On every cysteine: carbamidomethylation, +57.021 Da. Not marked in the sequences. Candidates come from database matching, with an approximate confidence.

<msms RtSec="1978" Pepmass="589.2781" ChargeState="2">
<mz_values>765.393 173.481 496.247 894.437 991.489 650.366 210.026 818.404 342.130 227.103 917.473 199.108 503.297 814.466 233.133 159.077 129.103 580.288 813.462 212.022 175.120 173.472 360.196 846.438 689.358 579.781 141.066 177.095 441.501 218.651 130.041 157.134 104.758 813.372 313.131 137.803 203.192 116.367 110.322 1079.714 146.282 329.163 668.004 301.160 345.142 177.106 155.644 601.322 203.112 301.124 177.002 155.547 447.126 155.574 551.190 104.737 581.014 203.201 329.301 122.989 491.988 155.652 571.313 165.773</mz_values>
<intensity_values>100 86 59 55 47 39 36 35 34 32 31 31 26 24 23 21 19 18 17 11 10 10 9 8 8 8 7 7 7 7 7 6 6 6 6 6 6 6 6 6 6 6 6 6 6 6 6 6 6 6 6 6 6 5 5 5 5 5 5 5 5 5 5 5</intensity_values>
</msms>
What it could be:
1) GEPEDFGVATR - 99%
PTMs: none | Formula: C50H76N14O19 | Precursor error: +0.5 ppm | Share of listed intensity explained: 38% | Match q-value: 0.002 | Source protein: Amino acid ABC transporter, periplasmic amino acid-binding protein (DVU_0386, Q72F29) | Location: 205-215 | Precursor neutral mass: 1176.542 Da | Termini: one end was not made by the enzyme | Order not shown by the fragments: G1-E2, G7-T10
Fragment assignments: 159.077: a2+ | 175.120: y1+ | 342.130: int. PED | 496.247: y9++ | 503.297: y5+ | 650.366: y6+ | 765.393: y7+ | 894.437: y8+ | 991.489: y9+

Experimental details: The sample is from Nitratidesulfovibrio vulgaris str. Hildenborough. The study examines how the sulfonamide antibiotic sulfamethoxazole (SMX) affects the physiology and proteome of the sulfate-reducing bacterium Nitratidesulfovibrio vulgaris Hildenborough, which transforms SMX anaerobically. Triplicate cultures grown on hydrogen plus acetate with sulfate, with or without 100 µM SMX, and SMX cultures grown with lactate and sulfate were harvested in stationary phase for label-free shotgun proteomics. Proteolytic enzyme: trypsin. Spectra from Orbitrap Fusion, fragmentation method HCD.